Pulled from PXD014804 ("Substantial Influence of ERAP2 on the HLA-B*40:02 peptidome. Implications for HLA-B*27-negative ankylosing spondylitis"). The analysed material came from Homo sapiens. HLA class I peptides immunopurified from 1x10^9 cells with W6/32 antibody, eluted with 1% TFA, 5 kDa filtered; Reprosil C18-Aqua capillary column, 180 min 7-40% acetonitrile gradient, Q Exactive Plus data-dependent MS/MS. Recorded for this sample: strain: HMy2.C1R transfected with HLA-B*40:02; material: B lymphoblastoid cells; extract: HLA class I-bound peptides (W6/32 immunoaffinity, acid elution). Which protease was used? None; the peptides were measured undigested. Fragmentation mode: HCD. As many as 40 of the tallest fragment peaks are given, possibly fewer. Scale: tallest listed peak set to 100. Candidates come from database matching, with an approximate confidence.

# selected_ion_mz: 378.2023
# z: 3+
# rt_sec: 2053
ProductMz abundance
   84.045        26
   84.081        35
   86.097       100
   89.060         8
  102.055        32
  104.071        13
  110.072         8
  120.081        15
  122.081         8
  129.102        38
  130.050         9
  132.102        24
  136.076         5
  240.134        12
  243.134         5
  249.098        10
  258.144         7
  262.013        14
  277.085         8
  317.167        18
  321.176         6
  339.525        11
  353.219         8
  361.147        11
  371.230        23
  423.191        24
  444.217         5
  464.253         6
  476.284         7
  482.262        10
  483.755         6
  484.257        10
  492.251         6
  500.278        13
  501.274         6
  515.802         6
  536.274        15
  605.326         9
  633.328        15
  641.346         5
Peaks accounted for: L/I immonium at 86.097, K-NH3 immonium at 84.081, E immonium at 102.055, E-H2O immonium at 84.045, y3 at 423.191, b3 at 371.230, y5(2+) at 317.167, y4 at 536.274, y5 at 633.328, b2-H2O at 240.134, b4-H2O at 482.262, b3-H2O at 353.219, y2-H2O at 277.085, b2 at 258.144, int EL at 243.134
Best match: KELEPLKEM(+15.99) (confidence 0.99)
Formula: C49H85N11O17S | Theoretical neutral mass: 1131.5846 Da | Error: +0.4 ppm | Intensity explained: 57% | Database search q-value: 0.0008 | Observed mass: 1131.585 Da